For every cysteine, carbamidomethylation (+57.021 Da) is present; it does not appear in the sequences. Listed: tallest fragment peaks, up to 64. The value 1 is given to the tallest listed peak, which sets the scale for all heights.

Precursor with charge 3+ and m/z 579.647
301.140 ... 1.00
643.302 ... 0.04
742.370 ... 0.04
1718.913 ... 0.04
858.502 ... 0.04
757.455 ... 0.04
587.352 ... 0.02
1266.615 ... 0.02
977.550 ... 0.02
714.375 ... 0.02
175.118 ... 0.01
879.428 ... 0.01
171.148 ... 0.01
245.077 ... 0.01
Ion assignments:
175.12,y1 +R
587.35,y5
757.46,y7 +GL
858.50,y8 +T
643.30,b5
742.37,b6 +V
879.43,b7 +H
977.55,y9-H2O
714.38,a6
Suggested sequence: LRDEEVHTGLGELLR
How sure: very likely, 90%
PTMs: none
Matched intensity: 18%
Backbone bonds with an ion: 6 of 14
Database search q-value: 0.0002
Protein's organism: Rattus norvegicus

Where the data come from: The sample was taken from Rattus norvegicus. The sample: material: bone marrow mesenchymal stem cells (lysate); pull-down: anti-IPO7 antibody; extract: immunoprecipitate. Proteins were cut into peptides with trypsin. Spectra were acquired on Q Exactive. Processing: isotope clusters collapsed and converted to charge 1; other peaks left as measured.